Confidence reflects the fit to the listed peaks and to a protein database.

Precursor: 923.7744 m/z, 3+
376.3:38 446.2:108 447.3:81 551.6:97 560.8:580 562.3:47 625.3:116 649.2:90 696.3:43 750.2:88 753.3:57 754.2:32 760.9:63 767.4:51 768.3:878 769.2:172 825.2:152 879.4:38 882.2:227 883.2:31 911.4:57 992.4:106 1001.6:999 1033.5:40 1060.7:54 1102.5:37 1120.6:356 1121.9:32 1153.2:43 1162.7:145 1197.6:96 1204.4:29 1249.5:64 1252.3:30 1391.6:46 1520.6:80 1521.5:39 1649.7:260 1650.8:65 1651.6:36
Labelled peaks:
376.3	y1+
562.3	y3+
649.2	y4+
879.4	y6+
1120.6	y9+
560.8	y9++
1249.5	y10+
625.3	y10++
1001.6	y18++
1162.7	y21++
446.2	b2+
768.3	b5+
1033.5	b8+
1391.6	b12+
696.3	b12++
1520.6	b13+
760.9	b13++
1649.7	b14+
825.2	b14++
1197.6	b22++
1102.5	y9-H2O+
992.4	y18-H2O++
750.2	y5+ or b5-H2O+
769.2	b5+ isotope
1521.5	b13+ isotope
1650.8	b14+ isotope
Assignment: [+229.1629]-ESPPQPPADDGAEEPGSETSDAK[+229.1629]
Assignment confidence: 99%
Not ruled out: nothing close
Molecular formula: C110[13C]8H183N27[15N]2O47
Calculated mass: 2768.3030 Da
Precursor mass error: -0.6 ppm
Matched intensity: 85%
Backbone bonds with an ion: 10 of 22
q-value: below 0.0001
Protein: Microtubule-associated protein tau (Mapt, P10637)
Position in protein: 34-56
Species: Mus musculus
Observed mass: 2768.301 Da
Order not fixed by the main ion series: E1-S2, P3-Q5, P6-A8, D9-A12, P15-S17, E18-T19, D21-A22

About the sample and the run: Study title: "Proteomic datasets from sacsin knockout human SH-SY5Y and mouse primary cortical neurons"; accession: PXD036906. The sample material stems from Mus musculus. Peptides were produced with trypsin as the protease. The spectra were recorded with CID fragmentation. Fragment masses are of low resolution, good to about 0.5 m/z.